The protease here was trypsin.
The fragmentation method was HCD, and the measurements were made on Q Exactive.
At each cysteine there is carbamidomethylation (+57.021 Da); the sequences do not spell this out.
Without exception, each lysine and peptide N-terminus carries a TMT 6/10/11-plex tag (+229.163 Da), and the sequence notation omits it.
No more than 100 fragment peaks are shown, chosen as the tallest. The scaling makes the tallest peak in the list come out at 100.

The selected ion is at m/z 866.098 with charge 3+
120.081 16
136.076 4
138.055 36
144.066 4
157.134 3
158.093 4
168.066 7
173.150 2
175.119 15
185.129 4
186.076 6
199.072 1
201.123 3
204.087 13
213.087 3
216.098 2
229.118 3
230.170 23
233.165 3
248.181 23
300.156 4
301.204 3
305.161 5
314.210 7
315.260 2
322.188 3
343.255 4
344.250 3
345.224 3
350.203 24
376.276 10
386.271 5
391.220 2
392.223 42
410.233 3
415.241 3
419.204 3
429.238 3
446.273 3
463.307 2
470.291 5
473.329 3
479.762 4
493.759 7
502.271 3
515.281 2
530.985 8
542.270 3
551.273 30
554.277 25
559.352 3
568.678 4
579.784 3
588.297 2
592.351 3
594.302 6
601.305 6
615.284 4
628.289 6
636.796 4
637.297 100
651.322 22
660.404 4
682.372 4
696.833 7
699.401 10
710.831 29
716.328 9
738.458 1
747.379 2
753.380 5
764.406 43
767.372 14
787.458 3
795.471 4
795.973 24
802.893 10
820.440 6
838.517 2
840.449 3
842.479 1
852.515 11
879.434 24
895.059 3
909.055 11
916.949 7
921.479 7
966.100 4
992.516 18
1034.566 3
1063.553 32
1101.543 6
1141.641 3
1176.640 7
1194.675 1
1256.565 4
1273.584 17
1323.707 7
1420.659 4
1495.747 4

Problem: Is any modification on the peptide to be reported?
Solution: Yes, the peptide carries deamidation on N8.

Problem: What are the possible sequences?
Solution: {"RTPDGTEN[+0.9840]GDFLALDLGGTNFR": "99%"}

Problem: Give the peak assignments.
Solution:
  175.12 y1
  322.19 y2
  594.30 y5
  651.32 y6
  764.41 y7
  879.43 y8
  992.52 y9
  1063.55 y10
  1176.64 y11
  1323.71 y12
  1495.75 y14
  386.27 b1
  699.40 b4
  350.20 b4++
  429.24 b6++
  493.76 b7++
  1101.54 b8
  551.27 b8++
  579.78 b9++
  1273.58 b10
  637.30 b10++
  1420.66 b11
  710.83 b11++
  767.37 b12++
  802.89 b13++
  916.95 b15++
  158.09 y1-NH3
  305.16 y2-NH3
  419.20 y3-NH3
  747.38 y7-NH3
  470.29 b2-NH3
  682.37 b4-NH3
  840.45 b6-NH3
  542.27 b8-H2O++
  1256.57 b10-NH3
  628.29 b10-H2O++
  157.13 internal LA-CO
  185.13 internal LA
  201.12 internal LD-CO
  213.09 internal PD
  216.10 internal TN
  229.12 internal LD
  300.16 internal ALD
  120.08 imm F
  230.17 intact tag

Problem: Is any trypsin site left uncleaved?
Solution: The chain stayed uncut after R1, which makes 1.